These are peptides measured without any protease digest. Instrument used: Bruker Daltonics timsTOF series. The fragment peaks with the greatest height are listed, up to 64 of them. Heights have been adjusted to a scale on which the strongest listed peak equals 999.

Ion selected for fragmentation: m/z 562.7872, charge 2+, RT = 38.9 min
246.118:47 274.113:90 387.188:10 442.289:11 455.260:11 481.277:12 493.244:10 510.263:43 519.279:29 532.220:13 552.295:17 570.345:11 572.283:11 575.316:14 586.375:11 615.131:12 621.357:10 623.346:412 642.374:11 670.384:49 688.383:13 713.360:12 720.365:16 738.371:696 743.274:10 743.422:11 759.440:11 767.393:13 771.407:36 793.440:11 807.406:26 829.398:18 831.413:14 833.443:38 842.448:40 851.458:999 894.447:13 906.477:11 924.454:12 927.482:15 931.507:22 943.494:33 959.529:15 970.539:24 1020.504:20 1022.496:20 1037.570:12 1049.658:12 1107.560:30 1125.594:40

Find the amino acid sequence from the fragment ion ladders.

The precursor's neutral mass is 1123.560 Da, given m/z 562.7872 and charge 2+.

In the y series, reading runs from the C-terminus and begins at water plus a proton (19.018):
y(n) 510.263: +491.245 = a gap that this step does not resolve
y(n) 623.346: +113.083 = L/I
y(n) 738.371: +115.025 = D
y(n) 851.458: +113.087 = L/I
From the last y ion up to MH+: 273.11 = a gap that fits S + W (order open)

For the b series, read from the N-terminus and start from a proton (1.007):
b2 274.113: +273.106 = a gap that fits S + W (order open)
b(n) 771.407: +497.294 = a gap that this step does not resolve
b(n) 842.448: +71.041 = A
b(n) 943.494: +101.046 = T
From the end of the b ladder to the whole peptide (MH+, less water): 163.06 = Y

Given the precursor mass, the b ion at 771.407 and the y ion at 510.263 break bonds that are 156.10 apart: R

Sequence with mass gaps: <273.106>LDLRATY. L = Leu or Ile.

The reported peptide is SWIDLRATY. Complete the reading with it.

SW weighs 273.111, for the gap of 273.106.
Peptide mass: 1123.566 Da (calculated).

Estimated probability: 0.99
Marked peaks: 246.118 [a(2)] | 274.113 [b(2)] | 493.244 [y(4)-NH3] | 510.263 [y(4)] | 519.279 [y(8)²⁺] | 623.346 [y(5)] | 720.365 [y(6)-H2O] | 738.371 [y(6)] | 743.422 [a(6)] | 771.407 [b(6)] | 833.443 [y(7)-H2O] | 842.448 [b(7)] | 851.458 [y(7)] | 943.494 [b(8)] | 1020.504 [y(8)-NH3]